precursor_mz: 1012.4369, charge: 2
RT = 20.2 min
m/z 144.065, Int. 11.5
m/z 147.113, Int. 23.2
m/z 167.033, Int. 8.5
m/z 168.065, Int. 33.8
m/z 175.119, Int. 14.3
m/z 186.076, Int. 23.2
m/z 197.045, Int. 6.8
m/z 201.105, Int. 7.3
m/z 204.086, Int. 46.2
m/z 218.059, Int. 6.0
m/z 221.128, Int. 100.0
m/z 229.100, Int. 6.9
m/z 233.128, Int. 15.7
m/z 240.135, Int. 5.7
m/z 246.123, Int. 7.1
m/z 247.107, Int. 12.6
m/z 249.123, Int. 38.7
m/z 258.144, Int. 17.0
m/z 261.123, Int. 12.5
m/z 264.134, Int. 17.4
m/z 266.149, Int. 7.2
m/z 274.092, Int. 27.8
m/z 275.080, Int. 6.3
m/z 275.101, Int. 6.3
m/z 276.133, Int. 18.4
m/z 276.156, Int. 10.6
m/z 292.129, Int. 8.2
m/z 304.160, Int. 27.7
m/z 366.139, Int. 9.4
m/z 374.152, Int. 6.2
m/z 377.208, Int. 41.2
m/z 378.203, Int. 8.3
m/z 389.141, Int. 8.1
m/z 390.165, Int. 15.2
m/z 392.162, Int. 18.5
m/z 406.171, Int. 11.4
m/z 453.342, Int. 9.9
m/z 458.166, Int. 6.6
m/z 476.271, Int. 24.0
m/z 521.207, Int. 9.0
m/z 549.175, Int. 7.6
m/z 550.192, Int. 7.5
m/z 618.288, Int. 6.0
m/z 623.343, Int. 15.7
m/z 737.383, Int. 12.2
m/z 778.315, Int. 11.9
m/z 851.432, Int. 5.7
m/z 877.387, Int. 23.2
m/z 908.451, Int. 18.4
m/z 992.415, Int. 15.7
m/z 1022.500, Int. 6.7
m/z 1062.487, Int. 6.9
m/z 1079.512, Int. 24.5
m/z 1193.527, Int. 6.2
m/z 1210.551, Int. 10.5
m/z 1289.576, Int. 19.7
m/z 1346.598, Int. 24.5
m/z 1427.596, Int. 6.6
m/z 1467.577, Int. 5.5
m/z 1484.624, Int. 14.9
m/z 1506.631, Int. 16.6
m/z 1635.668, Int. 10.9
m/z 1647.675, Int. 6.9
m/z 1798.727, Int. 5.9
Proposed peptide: TFQYGGC(cam)MGNGNNFVTEK (prob. 0.99)
Modified residues: carbamidomethylation on C7 | Theoretical neutral mass: 2022.8564 Da | Matched intensity: 47% | Bonds covered: 14 of 17 | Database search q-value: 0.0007 | Source protein: Protein AMBP (AMBP, P02760) | Position in protein: 258-275 | Observed mass: 2022.859 Da | Stretches of unproven order: T1-F2, Q3-Y4, G6-C7
Peak identities:
m/z 144.065, Int. 11.5 "n/a"
m/z 147.113, Int. 23.2 "y1"
m/z 167.033, Int. 8.5 "n/a"
m/z 168.065, Int. 33.8 "n/a"
m/z 175.119, Int. 14.3 "n/a"
m/z 186.076, Int. 23.2 "n/a"
m/z 197.045, Int. 6.8 "n/a"
m/z 201.105, Int. 7.3 "n/a"
m/z 204.086, Int. 46.2 "n/a"
m/z 218.059, Int. 6.0 "GC(cam) internal"
m/z 221.128, Int. 100.0 "a2"
m/z 229.100, Int. 6.9 "n/a"
m/z 233.128, Int. 15.7 "n/a"
m/z 240.135, Int. 5.7 "n/a"
m/z 246.123, Int. 7.1 "n/a"
m/z 247.107, Int. 12.6 "n/a"
m/z 249.123, Int. 38.7 "b2"
m/z 258.144, Int. 17.0 "y2-H2O"
m/z 261.123, Int. 12.5 "n/a"
m/z 264.134, Int. 17.4 "QY-CO internal"
m/z 266.149, Int. 7.2 "n/a"
m/z 274.092, Int. 27.8 "n/a"
m/z 275.080, Int. 6.3 "GGC(cam) internal"
m/z 275.101, Int. 6.3 "n/a"
m/z 276.133, Int. 18.4 "FQ internal"
m/z 276.156, Int. 10.6 "y2"
m/z 292.129, Int. 8.2 "QY internal"
m/z 304.160, Int. 27.7 "n/a"
m/z 366.139, Int. 9.4 "n/a"
m/z 374.152, Int. 6.2 "n/a"
m/z 377.208, Int. 41.2 "y3"
m/z 378.203, Int. 8.3 "n/a"
m/z 389.141, Int. 8.1 "n/a"
m/z 390.165, Int. 15.2 "n/a"
m/z 392.162, Int. 18.5 "n/a"
m/z 406.171, Int. 11.4 "QYGG internal"
m/z 453.342, Int. 9.9 "n/a"
m/z 458.166, Int. 6.6 "n/a"
m/z 476.271, Int. 24.0 "y4"
m/z 521.207, Int. 9.0 "n/a"
m/z 549.175, Int. 7.6 "n/a"
m/z 550.192, Int. 7.5 "n/a"
m/z 618.288, Int. 6.0 "n/a"
m/z 623.343, Int. 15.7 "y5"
m/z 737.383, Int. 12.2 "y6"
m/z 778.315, Int. 11.9 "n/a"
m/z 851.432, Int. 5.7 "y7"
m/z 877.387, Int. 23.2 "n/a"
m/z 908.451, Int. 18.4 "y8"
m/z 992.415, Int. 15.7 "n/a"
m/z 1022.500, Int. 6.7 "y9"
m/z 1062.487, Int. 6.9 "y10-NH3"
m/z 1079.512, Int. 24.5 "y10"
m/z 1193.527, Int. 6.2 "y11-NH3"
m/z 1210.551, Int. 10.5 "y11"
m/z 1289.576, Int. 19.7 "n/a"
m/z 1346.598, Int. 24.5 "n/a"
m/z 1427.596, Int. 6.6 "y13"
m/z 1467.577, Int. 5.5 "y14-NH3"
m/z 1484.624, Int. 14.9 "y14"
m/z 1506.631, Int. 16.6 "n/a"
m/z 1635.668, Int. 10.9 "n/a"
m/z 1647.675, Int. 6.9 "b15"
m/z 1798.727, Int. 5.9 "n/a"

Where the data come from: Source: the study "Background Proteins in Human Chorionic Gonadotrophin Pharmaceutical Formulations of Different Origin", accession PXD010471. The sample material stems from Homo sapiens. The peptides result from digestion with trypsin. Recorded with HCD fragmentation (instrument: Q Exactive).